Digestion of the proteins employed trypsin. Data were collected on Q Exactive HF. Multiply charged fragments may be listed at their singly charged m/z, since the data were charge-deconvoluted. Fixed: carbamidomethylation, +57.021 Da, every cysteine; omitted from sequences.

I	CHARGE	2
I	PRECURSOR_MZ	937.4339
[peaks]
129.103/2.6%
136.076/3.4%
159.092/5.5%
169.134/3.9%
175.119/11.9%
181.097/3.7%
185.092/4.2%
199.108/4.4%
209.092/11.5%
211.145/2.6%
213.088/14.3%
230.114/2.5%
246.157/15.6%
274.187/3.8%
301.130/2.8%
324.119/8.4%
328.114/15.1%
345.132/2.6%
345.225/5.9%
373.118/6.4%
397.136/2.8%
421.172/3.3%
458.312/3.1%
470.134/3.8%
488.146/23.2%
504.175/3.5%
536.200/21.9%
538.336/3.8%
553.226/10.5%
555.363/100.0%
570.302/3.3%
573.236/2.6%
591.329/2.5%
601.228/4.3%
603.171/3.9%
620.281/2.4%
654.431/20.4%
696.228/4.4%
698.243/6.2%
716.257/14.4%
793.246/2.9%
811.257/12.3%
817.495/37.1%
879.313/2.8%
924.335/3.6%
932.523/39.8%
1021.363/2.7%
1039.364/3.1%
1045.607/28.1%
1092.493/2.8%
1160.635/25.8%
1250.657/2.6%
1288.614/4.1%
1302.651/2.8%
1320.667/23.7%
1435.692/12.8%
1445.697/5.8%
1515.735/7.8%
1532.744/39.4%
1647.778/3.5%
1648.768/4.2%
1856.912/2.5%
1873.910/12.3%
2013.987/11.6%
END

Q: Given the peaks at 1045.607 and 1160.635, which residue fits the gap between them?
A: The peaks are 115.028 apart, matching aspartate (D) with residue mass 115.027.

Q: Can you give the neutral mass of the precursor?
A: 1872.853 Da, which is the difference m/z − 1.00728 multiplied by 2.

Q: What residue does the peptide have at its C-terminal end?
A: R, arginine.

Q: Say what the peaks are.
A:
  175.119 y(1) +R
  246.157 y(2) +A
  345.225 y(3) +V
  458.312 y(4) +L
  555.363 y(5) +P
  654.431 y(6) +V
  817.495 y(7) +Y
  932.523 y(8) +D
  1045.607 y(9) +L
  1160.635 y(10) +D
  1320.667 y(11) +C
  1435.692 y(12) +D
  1532.744 y(13) +P
  1647.778 y(14) +D
  538.336 y(5)-NH3
  1302.651 y(11)-H2O
  209.092 b(2)-H2O
  324.119 b(3)-H2O
  421.172 b(4)-H2O
  536.200 b(5)-H2O
  696.228 b(6)-H2O
  811.257 b(7)-H2O
  924.335 b(8)-H2O
  1039.364 b(9)-H2O
  199.108 a(2)
  185.092 internal PD-CO
  211.145 internal PL
  213.088 internal PD
  328.114 internal DPD
  373.118 internal PDC
  488.146 internal DPDC
  504.175 internal DCDL
  601.228 internal PDCDL
  716.257 internal PDCDLD
  136.076 imm. Y
  1648.768 y(14) M+1

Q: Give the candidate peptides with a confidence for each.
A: EPDPDCDLDYVPLVAR [0.99]

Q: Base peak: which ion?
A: For m/z 555.363, the assignment is y(5): the last 5 residues (PLVAR), charge 1+.